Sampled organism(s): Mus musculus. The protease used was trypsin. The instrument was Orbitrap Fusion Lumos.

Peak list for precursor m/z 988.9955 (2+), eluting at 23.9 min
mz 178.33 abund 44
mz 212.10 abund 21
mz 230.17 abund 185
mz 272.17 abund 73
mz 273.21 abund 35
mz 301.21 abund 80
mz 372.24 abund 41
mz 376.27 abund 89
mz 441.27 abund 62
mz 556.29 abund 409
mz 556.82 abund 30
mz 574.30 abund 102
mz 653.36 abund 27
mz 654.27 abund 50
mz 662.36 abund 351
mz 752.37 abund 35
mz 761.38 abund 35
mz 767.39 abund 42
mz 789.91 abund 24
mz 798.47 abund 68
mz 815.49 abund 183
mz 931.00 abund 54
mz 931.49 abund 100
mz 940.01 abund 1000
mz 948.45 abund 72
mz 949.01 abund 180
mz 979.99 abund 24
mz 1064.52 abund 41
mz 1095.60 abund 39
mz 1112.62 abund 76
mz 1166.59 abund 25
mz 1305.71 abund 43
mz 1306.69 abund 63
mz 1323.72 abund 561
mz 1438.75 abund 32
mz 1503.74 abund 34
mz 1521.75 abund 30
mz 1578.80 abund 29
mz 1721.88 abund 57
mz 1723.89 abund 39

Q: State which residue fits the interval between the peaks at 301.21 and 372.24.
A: Gap: 71.03 | Match: alanine (A) | Residue mass: 71.04

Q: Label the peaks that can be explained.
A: 940.01 (p-H3PO4(2+)), 1323.72 (y10), 556.29 (b4-H3PO4), 662.36 (y10(2+)), 230.17 (intact tag), 815.49 (y5), 376.27 (y1), 301.21 (b1), 1112.62 (y8), 798.47 (y5-NH3), 1306.69 (y10-NH3), 441.27 (b3-H3PO4), 654.27 (b4), 1305.71 (y10-H2O), 767.39 (b6-H3PO4), 1064.52 (b9-H3PO4), 372.24 (b2), 1095.60 (y8-NH3), 752.37 (b13-H3PO4(2+)), 273.21 (a1), 1503.74 (b13-H3PO4), 1438.75 (y11), 556.82 (y8(2+)), 1578.80 (y13-H3PO4), 653.36 (y10-H2O(2+)), 789.91 (y13-H3PO4(2+)), 979.99 (p-H2O(2+)), 212.10 (int(PN))

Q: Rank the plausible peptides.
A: [+229.1629]-AAS[+79.9663]DPNPAEPARDK[+229.1629]
How sure: 99%
Alternatives: none

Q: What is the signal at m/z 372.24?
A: At m/z 372.24: b2, corresponding to the first 2 residues (AA), charge 1+.

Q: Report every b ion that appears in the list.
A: b1, b2 and b4.